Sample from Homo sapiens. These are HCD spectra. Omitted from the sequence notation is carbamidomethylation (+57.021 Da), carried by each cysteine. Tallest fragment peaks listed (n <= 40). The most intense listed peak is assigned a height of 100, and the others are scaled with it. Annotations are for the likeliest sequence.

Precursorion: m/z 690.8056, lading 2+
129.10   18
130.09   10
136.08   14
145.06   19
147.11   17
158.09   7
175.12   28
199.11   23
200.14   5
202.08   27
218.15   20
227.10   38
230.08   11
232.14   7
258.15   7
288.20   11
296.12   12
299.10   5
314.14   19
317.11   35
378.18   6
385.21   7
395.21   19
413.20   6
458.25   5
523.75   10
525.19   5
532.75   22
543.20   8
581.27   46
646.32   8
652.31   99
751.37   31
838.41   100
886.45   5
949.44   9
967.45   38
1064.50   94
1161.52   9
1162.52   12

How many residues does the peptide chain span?
Its length is 14 residues.

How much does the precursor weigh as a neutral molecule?
Result 1379.597 Da; calc: (m/z − 1.00728) × 2.

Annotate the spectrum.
{"y1+": 175.12, "y2+": 232.14, "y3+": 395.21, "y5+": 581.27, "y6+": 652.31, "y7+": 751.37, "y8+": 838.41, "y9+": 967.45, "y10+": 1064.50, "y10++": 532.75, "b2+": 145.06, "b3+": 202.08, "b4+": 317.11, "b6+": 543.20, "y1-NH3+": 158.09, "y3-NH3+": 378.18, "y9-H2O+": 949.44, "y10-H2O++": 523.75, "y11-H2O+": 1161.52, "b4-H2O+": 299.10, "b6-H2O+": 525.19, "internal PE-CO": 199.11, "internal PE": 227.10, "internal GGD": 230.08, "internal SVA": 258.15, "internal PES-H2O": 296.12, "internal PES": 314.14, "internal PESV": 413.20, "Y immonium": 136.08, "y11-H2O+ iso1": 1162.52}

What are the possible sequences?
SGGDPESVAGEYGR
Reliability: almost certain